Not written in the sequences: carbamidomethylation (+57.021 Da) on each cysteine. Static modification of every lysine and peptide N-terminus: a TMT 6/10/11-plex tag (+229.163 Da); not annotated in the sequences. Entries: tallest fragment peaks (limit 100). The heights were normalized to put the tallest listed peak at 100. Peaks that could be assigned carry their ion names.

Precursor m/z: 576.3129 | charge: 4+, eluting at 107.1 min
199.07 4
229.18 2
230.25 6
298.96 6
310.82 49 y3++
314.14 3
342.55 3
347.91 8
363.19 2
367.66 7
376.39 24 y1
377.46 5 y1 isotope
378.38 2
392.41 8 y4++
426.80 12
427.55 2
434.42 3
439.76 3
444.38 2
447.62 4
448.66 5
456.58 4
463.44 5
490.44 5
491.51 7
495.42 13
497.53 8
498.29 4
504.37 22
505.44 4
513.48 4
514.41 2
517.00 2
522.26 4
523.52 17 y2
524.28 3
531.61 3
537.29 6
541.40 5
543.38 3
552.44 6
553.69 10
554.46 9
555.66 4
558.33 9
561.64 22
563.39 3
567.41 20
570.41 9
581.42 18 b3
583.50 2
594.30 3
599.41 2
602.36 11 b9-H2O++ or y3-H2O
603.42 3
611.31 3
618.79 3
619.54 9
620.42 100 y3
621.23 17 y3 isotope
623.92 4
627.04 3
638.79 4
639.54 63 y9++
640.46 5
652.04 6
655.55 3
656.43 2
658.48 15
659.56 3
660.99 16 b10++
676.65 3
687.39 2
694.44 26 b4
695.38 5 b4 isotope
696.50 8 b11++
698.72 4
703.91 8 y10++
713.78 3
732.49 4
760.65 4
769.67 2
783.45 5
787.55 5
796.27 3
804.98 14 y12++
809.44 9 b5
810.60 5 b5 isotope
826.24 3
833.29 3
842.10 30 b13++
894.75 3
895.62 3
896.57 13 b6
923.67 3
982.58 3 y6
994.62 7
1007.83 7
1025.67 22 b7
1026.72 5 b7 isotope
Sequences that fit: {"STYLN[+0.9840]SEPVVAQYPFK": 0.98}
Chemical formula: C102[13C]8H166N20[15N]2O31 | Calculated mass: 2301.2298 Da | Intensity explained: 54% | Bond coverage: 11 of 15 | From protein: Titin (Ttn, A2ASS6) | Measured neutral mass: 2301.222 Da

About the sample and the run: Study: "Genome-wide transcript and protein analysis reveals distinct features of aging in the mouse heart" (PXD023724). The sample under study is from Mus musculus. Cleaved with trypsin. Setup: Orbitrap Fusion, CID. Fragment masses are of low resolution, good to about 0.5 m/z.